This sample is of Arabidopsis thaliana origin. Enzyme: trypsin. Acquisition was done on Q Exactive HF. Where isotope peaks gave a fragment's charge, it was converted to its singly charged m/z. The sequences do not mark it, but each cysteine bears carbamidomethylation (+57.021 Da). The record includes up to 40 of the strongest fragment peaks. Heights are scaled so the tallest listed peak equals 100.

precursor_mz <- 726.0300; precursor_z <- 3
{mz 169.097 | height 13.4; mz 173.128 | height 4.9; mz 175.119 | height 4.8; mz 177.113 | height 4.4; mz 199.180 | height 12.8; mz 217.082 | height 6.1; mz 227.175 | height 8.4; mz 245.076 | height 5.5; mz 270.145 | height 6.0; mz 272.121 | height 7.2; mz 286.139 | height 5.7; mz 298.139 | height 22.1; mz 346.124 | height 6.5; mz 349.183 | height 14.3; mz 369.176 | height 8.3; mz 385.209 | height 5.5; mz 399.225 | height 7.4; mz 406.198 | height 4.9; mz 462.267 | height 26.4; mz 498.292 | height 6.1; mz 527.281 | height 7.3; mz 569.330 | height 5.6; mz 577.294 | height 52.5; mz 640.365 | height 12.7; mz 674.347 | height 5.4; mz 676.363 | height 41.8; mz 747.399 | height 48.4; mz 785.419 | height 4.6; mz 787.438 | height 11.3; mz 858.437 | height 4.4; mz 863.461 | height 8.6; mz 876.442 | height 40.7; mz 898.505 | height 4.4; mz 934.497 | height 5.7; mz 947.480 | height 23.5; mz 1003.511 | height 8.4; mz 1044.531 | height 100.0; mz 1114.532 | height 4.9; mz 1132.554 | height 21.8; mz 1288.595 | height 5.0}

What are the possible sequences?
- LLGDVAAFTDEPAEAVDLSSR, 99%

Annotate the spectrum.
y10: 1044.531
y5: 577.294
y7: 747.399
y6: 676.363
y8: 876.442
y4: 462.267
y9: 947.480
int. EPA: 298.139
b11: 1132.554
y3: 349.183
int. PA: 169.097
a2: 199.180
b7: 640.365
b8: 787.438
b10: 1003.511
b2: 227.175
int. PAEA: 369.176
b4: 399.225
int. TDE: 346.124
b5: 498.292
int. TD: 217.082
int. LGD: 286.139
b6: 569.330
int. DE: 245.076
int. LGDV: 385.209
y12: 1288.595
b11-H2O: 1114.532
y1: 175.119
y8-H2O: 858.437